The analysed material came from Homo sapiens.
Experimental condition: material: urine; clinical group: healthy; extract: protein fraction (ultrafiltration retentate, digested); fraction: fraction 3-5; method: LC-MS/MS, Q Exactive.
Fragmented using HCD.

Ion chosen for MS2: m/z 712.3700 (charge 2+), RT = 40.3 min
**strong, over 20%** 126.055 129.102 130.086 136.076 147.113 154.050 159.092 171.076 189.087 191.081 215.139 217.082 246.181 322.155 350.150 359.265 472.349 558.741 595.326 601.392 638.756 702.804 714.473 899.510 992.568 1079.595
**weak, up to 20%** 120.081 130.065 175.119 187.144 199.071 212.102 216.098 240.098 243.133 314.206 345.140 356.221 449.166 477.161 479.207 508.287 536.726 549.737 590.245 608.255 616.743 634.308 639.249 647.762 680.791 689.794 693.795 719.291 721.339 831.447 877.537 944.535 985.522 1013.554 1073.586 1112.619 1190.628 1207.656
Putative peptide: SEQSDYLELLVK (99%)
PTMs: none | Calculated mass: 1422.7242 Da | Share of listed intensity explained: 53% | Measured neutral mass: 1422.725 Da
Assignments: a2 (189.087); Y immonium (136.076); b2 (217.082); y9 (1079.595); y1 (147.113); y10-H2O++ (595.326); y2 (246.181); y6 (714.473); y4 (472.349); y5 (601.392); int. LE-CO (215.139); y3 (359.265); y8 (992.568); y1-H2O (129.102); y1-NH3 (130.086); y7 (877.537); y10-NH3 (1190.628); b3 (345.140); b2-H2O (199.071); int. QS (216.098); y10 (1207.656); int. LE (243.133)